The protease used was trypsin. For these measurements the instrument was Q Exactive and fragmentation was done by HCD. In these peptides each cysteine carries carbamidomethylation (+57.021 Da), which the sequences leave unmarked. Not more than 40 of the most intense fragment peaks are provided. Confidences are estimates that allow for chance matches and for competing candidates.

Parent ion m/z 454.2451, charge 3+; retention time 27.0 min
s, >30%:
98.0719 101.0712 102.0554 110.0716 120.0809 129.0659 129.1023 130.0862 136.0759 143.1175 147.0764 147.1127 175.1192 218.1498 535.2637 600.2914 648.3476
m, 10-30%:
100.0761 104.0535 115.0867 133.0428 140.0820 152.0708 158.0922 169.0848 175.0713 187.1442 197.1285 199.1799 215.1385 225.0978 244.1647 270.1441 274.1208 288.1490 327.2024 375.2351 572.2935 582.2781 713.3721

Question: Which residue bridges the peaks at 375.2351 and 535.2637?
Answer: Observed 160.0286, residue mass 160.0306, matched to cysteine (C) with carbamidomethylation.

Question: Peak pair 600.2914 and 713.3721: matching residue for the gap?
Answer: The residue matching the gap of 113.0807 is leucine or isoleucine (L/I), residue mass 113.0841.

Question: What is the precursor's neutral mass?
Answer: Result 1359.713 Da; calc: (m/z − 1.00728) × 3.

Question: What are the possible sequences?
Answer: MRPNTIICISR 99%

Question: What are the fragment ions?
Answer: 104.05 = immonium M, 133.04 = immonium C(cam), 158.09 = y1-NH3, 175.12 = y1, 288.15 = b2, 375.24 = y3, 535.26 = y4, 572.29 = a5, 582.28 = b5-H2O, 600.29 = b5, 648.35 = y5, 713.37 = b6

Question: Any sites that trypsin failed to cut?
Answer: Count: 0.